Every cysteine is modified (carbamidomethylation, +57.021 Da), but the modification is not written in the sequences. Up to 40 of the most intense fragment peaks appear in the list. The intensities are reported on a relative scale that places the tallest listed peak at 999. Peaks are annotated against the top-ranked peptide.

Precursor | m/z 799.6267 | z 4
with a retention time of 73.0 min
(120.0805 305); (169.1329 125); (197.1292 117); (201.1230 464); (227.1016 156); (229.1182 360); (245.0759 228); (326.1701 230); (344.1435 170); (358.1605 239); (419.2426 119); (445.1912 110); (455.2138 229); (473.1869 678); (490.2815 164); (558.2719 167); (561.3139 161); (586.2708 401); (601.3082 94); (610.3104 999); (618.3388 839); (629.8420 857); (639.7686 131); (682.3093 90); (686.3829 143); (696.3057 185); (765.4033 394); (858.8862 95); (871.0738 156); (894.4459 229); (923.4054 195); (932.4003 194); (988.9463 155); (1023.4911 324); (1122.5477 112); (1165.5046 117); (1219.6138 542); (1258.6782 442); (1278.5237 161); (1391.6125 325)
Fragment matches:
y11^2: 610.3104
y6: 618.3388
b4: 473.1869
y11: 1219.6138
a2: 201.1230
b5: 586.2708
y7: 765.4033
b2: 229.1182
y9: 1023.4911
immonium F: 120.0805
internal IDE: 358.1605
internal PVE: 326.1701
internal DELP: 455.2138
y8: 894.4459
internal DE: 245.0759
b16^2: 932.4003
b3: 344.1435
a5: 558.2719
y4: 490.2815
y5: 561.3139
internal PE: 227.1016
b17^2: 988.9463
internal PV-CO: 169.1329
y3: 419.2426
internal PV: 197.1292
a4: 445.1912
y6-NH3: 601.3082
Proposed sequence: DIDELPEPSNMKDYSEIPVEEFGAAMLR (confidence 99%)
Mods: none | Molecular formula: C139H215N33O49S2 | Intensity explained: 73% | Bond coverage: 13 of 27 | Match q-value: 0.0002 | From protein: Pre-mRNA-splicing factor cwf28 (cwf28, O43031) | Observed mass: 3194.478 Da

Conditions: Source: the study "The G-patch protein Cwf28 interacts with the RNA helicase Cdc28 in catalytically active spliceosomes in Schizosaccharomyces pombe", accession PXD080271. Sample from Schizosaccharomyces pombe. Recorded for this sample: strain: h- cwf28-TAP::KanMX4; genotype: Cwf28 C-terminally TAP-tagged; material: tandem affinity purification eluate from cells; treatment: bait: Cwf28-TAP; medium: YE + 5S, 32 °C; extract: tandem affinity purification, tryptic digest. Enzymatic digestion was performed using trypsin. Instrument: LTQ Orbitrap Elite, HCD.